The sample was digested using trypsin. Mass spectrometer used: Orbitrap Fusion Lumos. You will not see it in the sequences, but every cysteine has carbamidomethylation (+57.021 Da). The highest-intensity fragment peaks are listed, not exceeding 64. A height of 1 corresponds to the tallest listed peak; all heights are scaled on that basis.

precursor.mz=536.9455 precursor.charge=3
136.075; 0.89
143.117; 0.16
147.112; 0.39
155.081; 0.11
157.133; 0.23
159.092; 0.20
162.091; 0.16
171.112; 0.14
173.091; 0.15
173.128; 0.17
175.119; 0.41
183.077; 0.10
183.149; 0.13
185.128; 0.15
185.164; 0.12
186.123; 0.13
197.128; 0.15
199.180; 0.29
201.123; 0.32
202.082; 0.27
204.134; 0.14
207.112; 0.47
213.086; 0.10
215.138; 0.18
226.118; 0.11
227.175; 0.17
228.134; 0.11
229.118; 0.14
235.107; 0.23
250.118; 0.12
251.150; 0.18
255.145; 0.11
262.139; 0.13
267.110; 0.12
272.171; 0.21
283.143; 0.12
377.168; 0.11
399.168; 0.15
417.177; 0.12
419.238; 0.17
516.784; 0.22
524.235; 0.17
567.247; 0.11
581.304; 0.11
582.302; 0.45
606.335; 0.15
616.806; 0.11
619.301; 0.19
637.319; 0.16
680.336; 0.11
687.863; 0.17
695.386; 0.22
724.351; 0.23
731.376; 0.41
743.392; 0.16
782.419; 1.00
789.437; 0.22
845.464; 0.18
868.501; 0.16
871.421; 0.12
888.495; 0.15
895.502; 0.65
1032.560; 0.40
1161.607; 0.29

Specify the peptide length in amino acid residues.
Its length is 13 residues.

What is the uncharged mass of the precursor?
1607.815 Da, where the mass equals 3 times (m/z − 1.00728).

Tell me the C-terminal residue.
The residue is arginine (R).

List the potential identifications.
FSNVEHLSIYFPR (confidence 0.99)

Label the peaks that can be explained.
mz,ion
175.119,y1
272.171,y2
419.238,y3
582.302,y4
695.386,y5
782.419,y6
895.502,y7
1032.560,y8
516.784,y8(2+)
1161.607,y9
581.304,y9(2+)
687.863,y11(2+)
731.376,y12(2+)
235.107,b2
255.145,y2-NH3
283.143,y4-NH3(2+)
207.112,a2
173.128,internal-LS-CO
201.123,internal-LS
202.082,internal-SN
229.118,internal-VE
251.150,internal-HL
267.110,internal-EH
136.075,imm(Y)